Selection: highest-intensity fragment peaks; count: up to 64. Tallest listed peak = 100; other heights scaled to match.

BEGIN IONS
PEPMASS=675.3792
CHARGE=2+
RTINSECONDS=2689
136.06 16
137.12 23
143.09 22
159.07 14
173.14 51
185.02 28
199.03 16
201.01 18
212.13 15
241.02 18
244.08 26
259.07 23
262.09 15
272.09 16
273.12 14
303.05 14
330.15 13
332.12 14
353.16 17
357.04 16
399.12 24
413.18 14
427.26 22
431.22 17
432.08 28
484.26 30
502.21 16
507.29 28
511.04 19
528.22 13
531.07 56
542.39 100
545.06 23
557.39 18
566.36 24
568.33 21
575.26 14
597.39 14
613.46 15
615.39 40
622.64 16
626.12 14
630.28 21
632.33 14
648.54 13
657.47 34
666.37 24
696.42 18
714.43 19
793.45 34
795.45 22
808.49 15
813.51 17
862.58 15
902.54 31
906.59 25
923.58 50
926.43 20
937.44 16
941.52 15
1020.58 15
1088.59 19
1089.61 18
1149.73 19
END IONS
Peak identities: 185.02 y1, 332.12 y2, 542.39 y4, 657.47 y5, 793.45 y6, 906.59 y7, 1020.58 y8, 511.04 y8^2+, 1149.73 y9, 201.01 b2, 330.15 b3, 557.39 b5, 808.49 b7, 173.14 a2, 427.26 b4-17 or y3-18, 666.37 precursor-18^2+
Peptide candidates:
- TVENIK(+8.01)DPLFR(+10.01) | 0.99
PTMs: a heavy SILAC label on K6 and a heavy SILAC label on R11; Bonds covered: 8 of 10; Residues the ladder does not order: T1-V2, P8-L9

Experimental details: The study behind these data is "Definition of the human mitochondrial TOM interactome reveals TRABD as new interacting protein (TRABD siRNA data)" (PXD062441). The sample under study is from Homo sapiens. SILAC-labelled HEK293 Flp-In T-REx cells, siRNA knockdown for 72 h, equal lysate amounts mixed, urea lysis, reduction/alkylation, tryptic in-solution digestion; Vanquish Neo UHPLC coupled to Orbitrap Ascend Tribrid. Conditions of this sample: strain: HEK293 Flp-In T-REx; material: whole cell lysate; medium: SILAC DMEM high glucose with 10% dialyzed FBS; time: 72 h after siRNA transfection; silac mix: TRABD siRNA versus non-targeting siRNA. The peptides come from proteins digested with trypsin. Spectra were recorded on Orbitrap Ascend using HCD fragmentation. MS2 resolution: low (0.5 m/z tolerance).